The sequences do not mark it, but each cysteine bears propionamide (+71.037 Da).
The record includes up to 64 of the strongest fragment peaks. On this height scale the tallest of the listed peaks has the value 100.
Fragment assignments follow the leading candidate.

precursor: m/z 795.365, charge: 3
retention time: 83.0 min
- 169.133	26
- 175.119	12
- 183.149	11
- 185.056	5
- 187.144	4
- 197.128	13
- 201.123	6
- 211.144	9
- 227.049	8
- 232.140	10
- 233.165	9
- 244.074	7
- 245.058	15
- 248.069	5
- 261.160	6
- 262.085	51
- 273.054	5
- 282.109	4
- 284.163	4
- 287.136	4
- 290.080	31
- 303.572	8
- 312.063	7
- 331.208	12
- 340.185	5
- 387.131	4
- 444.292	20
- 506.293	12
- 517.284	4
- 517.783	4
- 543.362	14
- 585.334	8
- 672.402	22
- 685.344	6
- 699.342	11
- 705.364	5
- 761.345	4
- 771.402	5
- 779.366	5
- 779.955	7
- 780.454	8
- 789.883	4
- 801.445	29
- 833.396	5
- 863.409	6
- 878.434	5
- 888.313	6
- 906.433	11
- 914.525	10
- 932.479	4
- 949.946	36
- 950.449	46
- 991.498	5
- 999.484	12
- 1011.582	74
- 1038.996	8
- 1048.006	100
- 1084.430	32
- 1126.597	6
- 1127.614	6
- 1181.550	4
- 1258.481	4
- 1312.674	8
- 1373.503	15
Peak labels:
169.133 → internal PV-CO
175.119 → y1
183.149 → internal PL-CO
197.128 → internal PV
211.144 → internal PL
232.140 → y2
262.085 → a2
290.080 → b2
331.208 → y3
340.185 → internal PLE
387.131 → b3
444.292 → y4
506.293 → y9²⁺
543.362 → y5
672.402 → y6
801.445 → y7
906.433 → y15²⁺
914.525 → y8
949.946 → y16²⁺
950.449 → y16²⁺ iso1
999.484 → y17²⁺
1011.582 → y9
1038.996 → y18-H2O²⁺
1048.006 → y18²⁺
1126.597 → y10
1258.481 → b10
1312.674 → y11
1373.503 → b11
Peptide: DCPVSSFNEWDPLEEVIVGR plus a sodium ion in place of a proton (+21.982 Da), site not determined, probability 0.90
Organism: Bos taurus

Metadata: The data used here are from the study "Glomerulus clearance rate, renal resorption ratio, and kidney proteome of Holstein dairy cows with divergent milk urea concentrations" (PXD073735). Derived from Bos taurus. The proteins were cleaved with trypsin. Spectrometer: Q Exactive HF.